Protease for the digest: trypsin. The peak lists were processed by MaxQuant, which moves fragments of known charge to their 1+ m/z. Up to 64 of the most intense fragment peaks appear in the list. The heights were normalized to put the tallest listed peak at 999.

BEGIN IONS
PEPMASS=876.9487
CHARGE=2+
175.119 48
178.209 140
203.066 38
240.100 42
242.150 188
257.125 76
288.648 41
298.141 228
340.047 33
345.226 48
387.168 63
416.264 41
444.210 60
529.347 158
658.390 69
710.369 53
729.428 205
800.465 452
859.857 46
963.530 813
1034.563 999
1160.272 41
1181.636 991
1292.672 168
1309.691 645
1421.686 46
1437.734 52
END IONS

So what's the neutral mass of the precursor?
1751.883 Da, the result of (m/z minus 1.00728) times 2.

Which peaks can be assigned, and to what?
175.119 y1, 203.066 b2, 242.150 internal LQ, 257.125 internal QQ, 298.141 b3-H2O, 345.226 y3, 416.264 y4, 444.210 b4, 529.347 y5, 658.390 y6, 710.369 y13-H2O^2, 729.428 y7, 800.465 y8, 963.530 y9, 1034.563 y10, 1181.636 y11, 1292.672 y12-NH3, 1309.691 y12

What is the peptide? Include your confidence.
DSLQQFAYAAELAGLR
Certainty: secure
Close rivals: n/a

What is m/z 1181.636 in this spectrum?
Peak at m/z 1181.636, assigned y11: the last 11 residues (FAYAAELAGLR), charge 1+.